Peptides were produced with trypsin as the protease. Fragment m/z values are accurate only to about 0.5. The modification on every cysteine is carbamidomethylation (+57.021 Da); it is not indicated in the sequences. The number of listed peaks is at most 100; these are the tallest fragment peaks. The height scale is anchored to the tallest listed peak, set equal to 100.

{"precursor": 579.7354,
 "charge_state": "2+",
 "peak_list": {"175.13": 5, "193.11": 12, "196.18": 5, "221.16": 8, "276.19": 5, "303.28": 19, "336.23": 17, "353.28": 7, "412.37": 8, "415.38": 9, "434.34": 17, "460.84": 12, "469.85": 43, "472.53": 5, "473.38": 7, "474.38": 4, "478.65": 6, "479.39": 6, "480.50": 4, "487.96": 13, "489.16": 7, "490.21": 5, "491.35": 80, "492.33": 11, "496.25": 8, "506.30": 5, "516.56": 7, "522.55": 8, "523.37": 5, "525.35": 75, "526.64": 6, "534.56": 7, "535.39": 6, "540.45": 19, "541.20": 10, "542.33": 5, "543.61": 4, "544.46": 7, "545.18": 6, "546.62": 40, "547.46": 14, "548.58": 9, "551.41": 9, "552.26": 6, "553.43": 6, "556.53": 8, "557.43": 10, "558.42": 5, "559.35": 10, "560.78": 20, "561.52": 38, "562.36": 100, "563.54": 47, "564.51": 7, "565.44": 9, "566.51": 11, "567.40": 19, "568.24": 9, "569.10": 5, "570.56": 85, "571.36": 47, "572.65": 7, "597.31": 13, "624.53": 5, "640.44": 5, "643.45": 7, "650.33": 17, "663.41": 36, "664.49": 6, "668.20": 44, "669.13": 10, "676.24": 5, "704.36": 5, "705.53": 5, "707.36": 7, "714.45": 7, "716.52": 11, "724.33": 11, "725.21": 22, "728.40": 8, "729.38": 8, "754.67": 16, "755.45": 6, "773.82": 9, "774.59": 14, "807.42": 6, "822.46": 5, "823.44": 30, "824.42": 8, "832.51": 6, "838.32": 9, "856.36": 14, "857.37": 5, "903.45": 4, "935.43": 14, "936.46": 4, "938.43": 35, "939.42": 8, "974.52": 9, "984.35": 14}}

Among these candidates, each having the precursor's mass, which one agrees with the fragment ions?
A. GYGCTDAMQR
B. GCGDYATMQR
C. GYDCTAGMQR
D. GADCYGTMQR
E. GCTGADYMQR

The answer is C. b and y ion matches: 10 for A, 10 for B, 19 for C, 11 for D and 9 for E.

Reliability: 99%
Ions assigned: 175.13 y1+, 303.28 y2+, 434.34 y3+, 491.35 y4+, 562.36 y5+, 663.41 y6+, 823.44 y7+, 938.43 y8+, 469.85 y8++, 551.41 y9++, 221.16 b2+, 336.23 b3+, 496.25 b4+, 597.31 b5+, 668.20 b6+, 725.21 b7+, 856.36 b8+, 984.35 b9+, 473.38 y4-H2O+, 650.33 b6-H2O+, 707.36 b7-H2O+, 838.32 b8-H2O+, 193.11 a2+, 570.56 precursor-H2O++, 492.33 y4+ 13C, 563.54 y5+ 13C, 664.49 y6+ 13C, 669.13 b6+ 13C, 824.42 y7+ 13C, 857.37 b8+ 13C, 939.42 y8+ 13C